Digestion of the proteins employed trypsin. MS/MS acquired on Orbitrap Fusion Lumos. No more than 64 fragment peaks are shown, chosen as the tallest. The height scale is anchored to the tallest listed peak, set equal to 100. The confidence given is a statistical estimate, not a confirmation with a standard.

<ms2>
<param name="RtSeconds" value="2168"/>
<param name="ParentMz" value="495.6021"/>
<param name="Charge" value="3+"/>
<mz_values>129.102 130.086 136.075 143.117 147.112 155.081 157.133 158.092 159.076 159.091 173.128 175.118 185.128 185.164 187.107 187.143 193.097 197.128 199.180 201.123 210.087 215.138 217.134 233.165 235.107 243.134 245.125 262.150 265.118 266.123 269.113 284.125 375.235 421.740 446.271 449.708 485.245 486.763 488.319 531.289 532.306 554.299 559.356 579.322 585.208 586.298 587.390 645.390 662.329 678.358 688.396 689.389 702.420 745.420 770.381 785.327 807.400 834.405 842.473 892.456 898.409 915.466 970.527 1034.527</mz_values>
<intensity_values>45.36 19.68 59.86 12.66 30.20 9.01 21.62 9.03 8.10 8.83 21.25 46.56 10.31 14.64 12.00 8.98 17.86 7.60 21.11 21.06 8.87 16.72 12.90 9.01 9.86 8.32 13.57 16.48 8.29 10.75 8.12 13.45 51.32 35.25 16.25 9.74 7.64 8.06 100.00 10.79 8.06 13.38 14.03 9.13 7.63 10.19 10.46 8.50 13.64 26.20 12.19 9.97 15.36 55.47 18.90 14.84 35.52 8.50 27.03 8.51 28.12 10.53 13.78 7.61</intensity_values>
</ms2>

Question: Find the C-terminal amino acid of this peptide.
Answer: Arginine, R.

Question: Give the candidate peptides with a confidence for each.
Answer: LSIHQGM[+15.9949]DVILSR
Confidence: 99%

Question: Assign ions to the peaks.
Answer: 488.319 [y4+]; 375.235 [y3+]; 175.118 [y1+]; 898.409 [b8+]; 842.473 [y8-CH4SO+]; 173.128 [a2+]; 201.123 [b2+]; 262.150 [y2+]; 702.420 [y6+]; 970.527 [y9-CH4SO+]; 245.125 [y2-NH3+]; 554.299 [y10-CH4SO++]; 217.134 [b4-H2O++]; 587.390 [y5+]; 586.298 [y10++]; 449.708 [b8++]; 579.322 [b5+]; 158.092 [y1-NH3+]; 834.405 [b8-CH4SO+]; 1034.527 [y9+]

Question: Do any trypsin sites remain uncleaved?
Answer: Missed cleavages: none.

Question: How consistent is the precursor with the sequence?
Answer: theoretical_mz=495.6012; error=+1.9 ppm.

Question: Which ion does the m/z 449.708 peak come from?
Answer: The peak at m/z 449.708 is b8++: the first 8 residues (LSIHQGMD), charge 2+.

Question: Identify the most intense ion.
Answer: The peak at m/z 488.319 is assigned to y4+, which represents the last 4 residues (ILSR), charge 1+.